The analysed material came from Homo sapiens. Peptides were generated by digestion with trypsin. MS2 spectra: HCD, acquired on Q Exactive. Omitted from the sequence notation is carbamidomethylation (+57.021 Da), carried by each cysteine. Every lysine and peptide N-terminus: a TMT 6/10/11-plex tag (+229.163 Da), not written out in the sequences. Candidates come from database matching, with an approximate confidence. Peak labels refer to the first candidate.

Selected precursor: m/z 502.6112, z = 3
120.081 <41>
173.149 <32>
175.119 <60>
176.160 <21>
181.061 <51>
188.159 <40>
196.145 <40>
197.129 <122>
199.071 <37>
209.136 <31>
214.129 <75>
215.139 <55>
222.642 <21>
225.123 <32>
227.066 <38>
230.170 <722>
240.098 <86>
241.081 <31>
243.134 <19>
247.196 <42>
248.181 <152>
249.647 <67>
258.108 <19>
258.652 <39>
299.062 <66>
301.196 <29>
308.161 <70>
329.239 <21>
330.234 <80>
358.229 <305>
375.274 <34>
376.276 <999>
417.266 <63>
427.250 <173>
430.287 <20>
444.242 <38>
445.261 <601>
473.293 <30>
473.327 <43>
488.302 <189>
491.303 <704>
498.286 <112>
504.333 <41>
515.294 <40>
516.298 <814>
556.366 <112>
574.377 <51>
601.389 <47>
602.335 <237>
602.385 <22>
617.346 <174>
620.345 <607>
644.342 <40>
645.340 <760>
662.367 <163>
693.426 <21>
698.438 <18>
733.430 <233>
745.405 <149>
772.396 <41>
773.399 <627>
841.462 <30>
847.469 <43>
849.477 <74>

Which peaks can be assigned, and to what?
- y1, 376.276
- b3, 516.298
- b4, 645.340
- whole tag, 230.170
- y2, 491.303
- b5, 773.399
- y3, 620.345
- b2, 445.261
- b1, 358.229
- y3-H2O, 602.335
- y4, 733.430
- a3, 488.302
- a4, 617.346
- b2-H2O, 427.250
- a5, 745.405
- b3-H2O, 498.286
- int(EQ-H2O), 240.098
- a1, 330.234
- a2, 417.266
- int(LE-CO), 215.139
- int(LE-H2O), 225.123
- y2-H2O, 473.293
- int(EQ), 258.108
- int(LE), 243.134

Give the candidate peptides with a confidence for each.
QSAEQLEDK
Match confidence: 99%

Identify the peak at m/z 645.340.
At m/z 645.340: b4, corresponding to the first 4 residues (QSAE), charge 1+.